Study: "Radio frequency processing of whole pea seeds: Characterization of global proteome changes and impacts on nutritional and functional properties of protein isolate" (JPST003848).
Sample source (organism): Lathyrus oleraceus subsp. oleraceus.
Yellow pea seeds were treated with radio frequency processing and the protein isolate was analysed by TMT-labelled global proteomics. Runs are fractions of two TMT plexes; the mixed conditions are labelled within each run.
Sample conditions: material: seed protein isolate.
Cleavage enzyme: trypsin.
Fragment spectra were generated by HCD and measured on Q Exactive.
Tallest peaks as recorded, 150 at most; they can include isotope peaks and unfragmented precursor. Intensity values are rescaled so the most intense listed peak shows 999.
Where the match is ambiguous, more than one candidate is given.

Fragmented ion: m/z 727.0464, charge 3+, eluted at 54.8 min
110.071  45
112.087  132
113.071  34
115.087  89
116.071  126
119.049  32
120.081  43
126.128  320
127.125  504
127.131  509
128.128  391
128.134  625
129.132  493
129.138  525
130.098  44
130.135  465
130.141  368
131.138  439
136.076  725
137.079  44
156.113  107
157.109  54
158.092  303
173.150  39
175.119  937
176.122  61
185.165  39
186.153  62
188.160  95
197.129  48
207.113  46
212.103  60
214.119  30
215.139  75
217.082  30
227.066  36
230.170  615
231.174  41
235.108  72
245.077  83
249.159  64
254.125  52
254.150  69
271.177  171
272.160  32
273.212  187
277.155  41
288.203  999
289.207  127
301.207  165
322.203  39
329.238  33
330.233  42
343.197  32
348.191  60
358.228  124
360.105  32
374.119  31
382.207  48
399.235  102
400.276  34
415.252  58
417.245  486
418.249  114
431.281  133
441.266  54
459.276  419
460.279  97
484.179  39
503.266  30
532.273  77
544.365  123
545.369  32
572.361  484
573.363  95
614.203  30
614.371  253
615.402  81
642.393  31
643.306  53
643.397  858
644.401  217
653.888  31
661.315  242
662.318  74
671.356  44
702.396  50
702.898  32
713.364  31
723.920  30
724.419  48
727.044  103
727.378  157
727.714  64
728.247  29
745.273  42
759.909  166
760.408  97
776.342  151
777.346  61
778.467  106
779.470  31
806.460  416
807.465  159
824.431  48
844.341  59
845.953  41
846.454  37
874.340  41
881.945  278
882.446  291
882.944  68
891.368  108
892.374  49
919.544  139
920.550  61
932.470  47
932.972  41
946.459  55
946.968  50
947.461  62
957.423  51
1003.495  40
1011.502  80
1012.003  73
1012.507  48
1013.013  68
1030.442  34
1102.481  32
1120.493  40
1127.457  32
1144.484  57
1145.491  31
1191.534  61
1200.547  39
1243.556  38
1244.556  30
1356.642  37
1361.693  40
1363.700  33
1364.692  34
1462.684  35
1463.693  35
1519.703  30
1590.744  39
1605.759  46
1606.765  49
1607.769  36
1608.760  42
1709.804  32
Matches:
1) [+229.1629]-AGTIAYLVNRDDEDELR (confidence 99%)
Formula: C90[13C]4H152N25[15N]O33; Error: +2.5 ppm; Backbone bonds with an ion: 14 of 16; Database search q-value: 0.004; Termini: one end was not made by the enzyme; Stretches of unproven order: V8-R10
Fragment ions:
288.203,y2
175.119,y1
643.397,b5
136.076,imm Y
128.134,tag reporter
230.170,intact tag
129.138,tag reporter
127.131,tag reporter
127.125,tag reporter
129.132,tag reporter
417.245,y3
572.361,b4
130.135,tag reporter
131.138,tag reporter
459.276,b3
806.460,b6
128.128,tag reporter
130.141,tag reporter
126.128,tag reporter
158.092,y1-NH3
882.446,b14²⁺ iso1
881.945,b14²⁺
661.315,y5
644.401,b5 iso1
273.212,a1
271.177,y2-NH3
759.909,b12²⁺
301.207,b1
807.465,b6 iso1
727.378,parent³⁺ iso1
776.342,y6
919.544,b7
431.281,a3
112.087,imm R-NH3
289.207,y2 iso1
358.228,b2
544.365,a4
418.249,y3 iso1
891.368,y7
778.467,a6
727.044,parent³⁺
399.235,y3-H2O
760.408,b12²⁺ iso1
460.279,b3 iso1
573.363,b4 iso1
245.077,DE internal
615.402,a5
532.273,y4
215.139,TI internal
662.318,y5 iso1
235.108,AY internal
254.150,GTI-H2O internal
882.944,b14²⁺ iso2
249.159,YL-CO internal
727.714,parent³⁺ iso2
777.346,y6 iso1
176.122,y1 iso1
920.550,b7 iso1
348.191,IAY internal
1144.484,y9-NH3
946.459,b15²⁺
441.266,b3-H2O
157.109,y1-H2O
643.306,y5-H2O
946.968,b15²⁺ iso1
702.396,b11²⁺
892.374,y7 iso1
824.431,b13²⁺
197.129,TI-H2O internal
207.113,AY-CO internal
137.079,imm Y iso1
330.233,a2
874.340,y7-NH3
231.174,intact tag iso1
277.155,YL internal
1590.744,y13-NH3
1243.556,y10-NH3
1356.642,y11-NH3
227.066,DE-H2O internal
1030.442,y8-NH3
343.197,GTIA internal
360.105,DDE internal
702.898,b11²⁺ iso1
272.160,GTI internal
545.369,a4 iso1
779.470,a6 iso1
1145.491,y9-NH3 iso1
374.119,EDE internal
214.119,VN internal
217.082,DE-CO internal
1519.703,y12-NH3
1244.556,y10-NH3 iso1